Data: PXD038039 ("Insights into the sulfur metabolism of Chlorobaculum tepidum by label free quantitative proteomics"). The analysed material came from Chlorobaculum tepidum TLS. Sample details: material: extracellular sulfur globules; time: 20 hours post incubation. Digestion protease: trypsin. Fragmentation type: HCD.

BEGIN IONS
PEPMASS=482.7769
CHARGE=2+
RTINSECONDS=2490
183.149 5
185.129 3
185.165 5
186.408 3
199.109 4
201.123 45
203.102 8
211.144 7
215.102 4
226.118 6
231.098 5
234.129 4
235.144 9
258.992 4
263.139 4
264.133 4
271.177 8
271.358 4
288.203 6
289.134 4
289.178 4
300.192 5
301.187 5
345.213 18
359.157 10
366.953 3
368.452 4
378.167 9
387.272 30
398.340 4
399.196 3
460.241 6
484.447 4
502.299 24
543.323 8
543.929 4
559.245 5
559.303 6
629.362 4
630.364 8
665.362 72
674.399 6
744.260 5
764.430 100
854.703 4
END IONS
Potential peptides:
1) SIVYDVLR [99%]
PTMs: none; Error: +0.3 ppm; Backbone bonds with an ion: 5 of 7; Taxon: Chlorobaculum tepidum
Fragment matches: y2 = 288.203; y3 = 387.272; y4 = 502.299; y5 = 665.362; y6 = 764.430; b2 = 201.123; b3 = 300.192; y2-NH3 = 271.177; internal DV = 215.102; internal VY-CO = 235.144; internal VY = 263.139; internal VYD = 378.167